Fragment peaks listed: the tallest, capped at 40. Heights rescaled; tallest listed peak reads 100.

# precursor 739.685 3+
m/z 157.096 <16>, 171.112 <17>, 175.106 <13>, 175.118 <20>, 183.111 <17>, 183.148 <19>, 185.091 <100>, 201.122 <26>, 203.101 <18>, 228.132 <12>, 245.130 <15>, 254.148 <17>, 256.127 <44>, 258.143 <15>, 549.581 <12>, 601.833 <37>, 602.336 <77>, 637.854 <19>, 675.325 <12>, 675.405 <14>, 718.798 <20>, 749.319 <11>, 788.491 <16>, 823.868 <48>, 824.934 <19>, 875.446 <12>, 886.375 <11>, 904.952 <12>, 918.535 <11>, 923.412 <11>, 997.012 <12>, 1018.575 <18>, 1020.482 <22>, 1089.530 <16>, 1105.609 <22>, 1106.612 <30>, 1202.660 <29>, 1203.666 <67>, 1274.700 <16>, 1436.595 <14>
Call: LSATPTPIGGMTGFHMQAEDR [90%]
Modified residues: none; Matched intensity: 20%; Bonds covered: 6 of 20; Protein match: Splicing factor 3B subunit 1 (SF3B1, A0A671YK81); Position in protein: 441-461; Organism: Sparus aurata; Measured neutral mass: 2216.033 Da; Residues the ladder does not order: L1-S2, A3-T6, P7-I8, G9-F14, M16-D20
Interpreted peaks:
175.118 → y1
749.319 → y6
886.375 → y7
1436.595 → y13
718.798 → y13 2+
823.868 → y15 2+
201.122 → b2
183.111 → b2-H2O
254.148 → b3-H2O

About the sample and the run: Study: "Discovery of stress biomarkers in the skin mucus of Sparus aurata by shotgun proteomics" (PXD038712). The sample was prepared from Sparus aurata. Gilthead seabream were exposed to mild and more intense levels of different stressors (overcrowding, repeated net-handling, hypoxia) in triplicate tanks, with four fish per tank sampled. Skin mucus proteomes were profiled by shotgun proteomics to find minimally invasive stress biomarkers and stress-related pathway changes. Experimental condition: material: skin mucus; treatment: hypoxia. The proteins were cleaved with trypsin. Spectra from Q Exactive.